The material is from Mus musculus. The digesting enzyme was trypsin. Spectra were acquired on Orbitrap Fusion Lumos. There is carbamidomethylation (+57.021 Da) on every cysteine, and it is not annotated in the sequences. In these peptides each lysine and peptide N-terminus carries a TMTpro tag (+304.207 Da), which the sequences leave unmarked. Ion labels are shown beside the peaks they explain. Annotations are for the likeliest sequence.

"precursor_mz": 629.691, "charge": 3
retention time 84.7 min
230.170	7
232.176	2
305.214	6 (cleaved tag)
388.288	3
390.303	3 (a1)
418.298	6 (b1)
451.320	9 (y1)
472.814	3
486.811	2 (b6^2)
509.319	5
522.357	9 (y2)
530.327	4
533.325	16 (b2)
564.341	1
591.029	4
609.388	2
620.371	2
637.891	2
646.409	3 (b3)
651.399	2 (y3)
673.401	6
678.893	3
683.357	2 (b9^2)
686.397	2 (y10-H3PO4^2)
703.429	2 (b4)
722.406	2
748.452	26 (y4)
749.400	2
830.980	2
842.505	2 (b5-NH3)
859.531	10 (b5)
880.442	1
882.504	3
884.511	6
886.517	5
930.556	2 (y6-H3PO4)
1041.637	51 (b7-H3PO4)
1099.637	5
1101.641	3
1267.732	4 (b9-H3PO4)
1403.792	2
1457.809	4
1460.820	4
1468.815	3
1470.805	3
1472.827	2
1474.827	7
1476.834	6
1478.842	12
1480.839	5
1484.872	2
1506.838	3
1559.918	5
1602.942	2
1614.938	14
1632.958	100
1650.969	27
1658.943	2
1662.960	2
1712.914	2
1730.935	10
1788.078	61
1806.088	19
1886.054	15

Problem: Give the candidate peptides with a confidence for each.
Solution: IDIGRLS[+79.9663]PEAK [secure]

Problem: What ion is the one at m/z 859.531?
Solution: The ion observed at m/z 859.531 is b5. It represents the first 5 residues (IDIGR), charge 1+.